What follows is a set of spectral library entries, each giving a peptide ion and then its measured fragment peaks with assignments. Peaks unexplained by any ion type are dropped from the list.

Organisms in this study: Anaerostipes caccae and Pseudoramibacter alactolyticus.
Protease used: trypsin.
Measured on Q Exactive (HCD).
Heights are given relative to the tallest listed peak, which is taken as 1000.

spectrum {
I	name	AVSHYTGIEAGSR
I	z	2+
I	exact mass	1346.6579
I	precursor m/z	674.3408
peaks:
	101.07/62 "int(AG-CO)"
	102.06/47 "immonium E"
	110.07/549 "immonium H"
	129.07/103 "int(AG)"
	143.12/207 "a2"
	171.11/124 "b2"
	175.12/149 "y1"
	197.10/68 "int(SH-CO)"
	207.09/55 "int(SH-H2O)"
	225.10/306 "int(SH)"
	258.14/67 "b3"
	314.17/273 "int(IEA)"
	367.21/201 "a4"
	377.19/104 "b4-H2O"
	388.16/88 "int(SHY)"
	390.21/129 "y4"
	395.20/148 "b4"
	489.21/56 "int(SHYT)"
	519.26/92 "y5"
	530.27/107 "a5"
	545.77/229 "y10^2"
	558.27/146 "b5"
	580.28/97 "y11-H2O^2"
	589.28/144 "y11^2"
	589.78/163 "y11^2+i"
	665.33/72 "precursor-H2O^2"
	689.36/284 "y7"
	790.41/787 "y8"
	935.45/61 "y9-H2O"
	953.47/1000 "y9"
	958.47/55 "b9"
}
Confidence in the match: high, 99%

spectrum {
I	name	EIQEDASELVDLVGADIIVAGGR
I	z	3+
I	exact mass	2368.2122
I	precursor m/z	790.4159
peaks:
	175.12/41 "y1"
	215.14/100 "a2"
	225.12/74 "b2-H2O"
	289.16/94 "y3"
	328.19/104 "int(LVD)"
	343.16/58 "int(VGAD)"
	353.18/92 "b3-H2O"
	360.20/151 "y4"
	459.27/132 "y5"
	572.35/190 "y6"
	685.44/169 "y7"
	800.46/211 "y8"
	833.47/67 "y17-H2O^2"
	871.50/222 "y9"
	884.36/171 "b8-H2O"
	928.52/1000 "y10"
	1015.47/116 "b9"
	1027.57/300 "y11"
	1255.69/121 "y13"
}
Confidence in the match: high, 99%